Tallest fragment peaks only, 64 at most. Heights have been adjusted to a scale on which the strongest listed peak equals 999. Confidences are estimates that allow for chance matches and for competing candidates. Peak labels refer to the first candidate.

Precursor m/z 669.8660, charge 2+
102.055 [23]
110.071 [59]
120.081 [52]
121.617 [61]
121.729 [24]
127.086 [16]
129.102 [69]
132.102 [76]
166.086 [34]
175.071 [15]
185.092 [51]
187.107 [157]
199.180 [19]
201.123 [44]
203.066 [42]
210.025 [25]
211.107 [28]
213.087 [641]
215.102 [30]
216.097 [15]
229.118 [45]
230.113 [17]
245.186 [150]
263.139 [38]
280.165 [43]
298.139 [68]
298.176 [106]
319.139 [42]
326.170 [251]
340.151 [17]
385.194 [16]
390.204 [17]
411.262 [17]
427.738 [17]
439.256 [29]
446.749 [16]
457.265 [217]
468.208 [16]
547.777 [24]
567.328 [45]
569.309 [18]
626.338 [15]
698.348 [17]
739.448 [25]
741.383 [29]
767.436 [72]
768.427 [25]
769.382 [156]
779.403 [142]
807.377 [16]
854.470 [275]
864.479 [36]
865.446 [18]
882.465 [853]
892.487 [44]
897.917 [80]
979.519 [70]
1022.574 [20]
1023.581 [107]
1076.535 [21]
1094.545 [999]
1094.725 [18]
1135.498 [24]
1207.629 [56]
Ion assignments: immonium E = 102.055, y1+ = 132.102, a2+ = 175.071, int(PD-CO) = 185.092, int(SL) = 201.123, b2+ = 203.066, int(PD) = 213.087, int(DI) = 229.118, y2+ = 245.186, int(SLP-H2O) = 280.165, b3-H2O+ = 298.139, int(SLP) = 298.176, int(LPD) = 326.170, b7++ = 385.194, y4-H2O+ = 439.256, y4+ = 457.265, b10++ = 547.777, int(PREAL) = 567.328, b5+ = 569.309, b6+ = 698.348, a7+ = 741.383, b7+ = 769.382, a8+ = 854.470, b8-NH3+ = 865.446, b8+ = 882.465, b9+ = 979.519, y9+ = 1023.581, b10-H2O+ = 1076.535, b10+ = 1094.545, b11+ = 1207.629
Matches:
  DSLPREALPDIL | 99%
Mods: none; Elemental formula: C59H99N15O20; Calculated monoisotopic mass: 1337.7191 Da; Error: -1.2 ppm; Share of listed intensity explained: 78%; Bonds covered: 9 of 11; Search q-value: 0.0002; Organism: Homo sapiens; Neutral mass: 1337.717 Da; Order taken from the database: D1-S2, P4-R5

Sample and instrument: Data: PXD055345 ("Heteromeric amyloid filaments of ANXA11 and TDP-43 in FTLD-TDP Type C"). Organism of origin: Homo sapiens. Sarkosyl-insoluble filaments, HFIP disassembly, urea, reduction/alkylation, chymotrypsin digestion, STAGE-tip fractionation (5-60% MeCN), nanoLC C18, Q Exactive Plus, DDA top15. Cleavage enzyme: chymotrypsin. Mass spectrometer Q Exactive Plus, fragmentation HCD.